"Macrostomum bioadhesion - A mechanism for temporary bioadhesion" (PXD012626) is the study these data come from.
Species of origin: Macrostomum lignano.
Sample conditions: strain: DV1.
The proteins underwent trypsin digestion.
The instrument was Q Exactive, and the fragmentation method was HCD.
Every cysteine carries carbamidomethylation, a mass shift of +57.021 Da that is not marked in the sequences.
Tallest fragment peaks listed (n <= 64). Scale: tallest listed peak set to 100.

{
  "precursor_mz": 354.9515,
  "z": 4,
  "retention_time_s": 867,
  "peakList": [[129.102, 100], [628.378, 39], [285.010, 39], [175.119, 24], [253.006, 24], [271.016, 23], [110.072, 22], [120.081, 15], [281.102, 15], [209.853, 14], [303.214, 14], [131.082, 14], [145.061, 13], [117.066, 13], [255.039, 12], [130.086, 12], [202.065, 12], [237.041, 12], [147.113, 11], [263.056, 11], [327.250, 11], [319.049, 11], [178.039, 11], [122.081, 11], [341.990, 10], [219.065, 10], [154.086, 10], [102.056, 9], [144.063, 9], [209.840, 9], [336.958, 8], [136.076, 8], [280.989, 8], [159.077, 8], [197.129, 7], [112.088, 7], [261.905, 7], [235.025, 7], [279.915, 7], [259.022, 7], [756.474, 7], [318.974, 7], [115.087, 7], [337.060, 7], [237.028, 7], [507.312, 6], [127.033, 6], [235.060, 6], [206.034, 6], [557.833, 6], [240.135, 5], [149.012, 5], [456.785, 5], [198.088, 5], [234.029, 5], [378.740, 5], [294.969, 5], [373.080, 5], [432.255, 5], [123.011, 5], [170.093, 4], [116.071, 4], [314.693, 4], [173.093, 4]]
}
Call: SGSATTGVKPVEKR (99%)
Mods: none
Formula: C59H105N19O21
Calculated mass: 1415.7732 Da
Matched intensity: 21%
Cleavages seen: 9 of 13
Peak assignments:
| m/z | ion |
|---|---|
| 102.056 | E immonium |
| 112.088 | R-17 immonium |
| 117.066 | a2 |
| 145.061 | b2 |
| 175.119 | y1 |
| 303.214 | y2 |
| 314.693 | y5^2 |
| 378.740 | y6^2 |
| 432.255 | y3 |
| 456.785 | y8^2 |
| 507.312 | y9^2 |
| 557.833 | y10^2 |
| 628.378 | y5 |
| 756.474 | y6 |